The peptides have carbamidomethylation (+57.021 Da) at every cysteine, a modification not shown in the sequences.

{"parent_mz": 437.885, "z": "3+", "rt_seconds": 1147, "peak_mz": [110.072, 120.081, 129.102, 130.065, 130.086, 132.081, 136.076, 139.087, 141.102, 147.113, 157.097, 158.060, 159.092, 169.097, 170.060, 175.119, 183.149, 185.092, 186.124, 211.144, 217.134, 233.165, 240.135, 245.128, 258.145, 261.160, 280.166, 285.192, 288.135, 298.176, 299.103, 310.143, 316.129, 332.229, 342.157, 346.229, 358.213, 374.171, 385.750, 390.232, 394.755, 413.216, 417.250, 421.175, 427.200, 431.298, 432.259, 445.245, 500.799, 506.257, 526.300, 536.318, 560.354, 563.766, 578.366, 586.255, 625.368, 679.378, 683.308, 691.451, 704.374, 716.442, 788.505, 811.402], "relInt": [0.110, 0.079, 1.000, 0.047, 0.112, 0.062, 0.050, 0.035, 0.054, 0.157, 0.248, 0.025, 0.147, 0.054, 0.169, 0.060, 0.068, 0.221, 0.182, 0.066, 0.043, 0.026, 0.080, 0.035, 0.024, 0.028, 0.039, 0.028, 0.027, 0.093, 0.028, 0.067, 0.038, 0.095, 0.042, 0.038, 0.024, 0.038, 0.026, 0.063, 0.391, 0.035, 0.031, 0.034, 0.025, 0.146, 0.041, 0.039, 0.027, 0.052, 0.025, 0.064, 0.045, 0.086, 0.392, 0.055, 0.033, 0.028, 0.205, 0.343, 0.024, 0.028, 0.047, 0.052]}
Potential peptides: {"GKWEKPFEM[Dioxidation]K": 0.90}
Molecular formula: C60H90N14O17S; Calculated mass: 1310.6329 Da; Share of listed intensity explained: 38%; Backbone bonds with an ion: 6 of 9; Protein match: Alpha-1-antiproteinase (SERPINA1, P34955); Species: Bos taurus; Precursor neutral mass: 1310.633 Da; Residues the ladder does not order: G1-K2, W3-E4, F7-E8
Ions assigned: 120.081 imm(F), 129.102 y1-H2O, 130.086 y1-NH3, 147.113 y1, 159.092 imm(W), 169.097 b2-NH3, 186.124 b2, 310.143 y2, 342.157 y5 2+, 374.171 internal PFE, 421.175 y3-H2O, 563.766 y8 2+, 586.255 y4, 683.308 y5, 811.402 y6

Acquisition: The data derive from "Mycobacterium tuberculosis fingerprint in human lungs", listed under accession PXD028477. Species listed for the study: Homo sapiens and Mycobacterium tuberculosis H37Rv. Sample conditions: material: exhaled breath condensate; extract: total protein, trypsin digest. The peptides come from proteins digested with trypsin. Instrument | Q Exactive HF-X.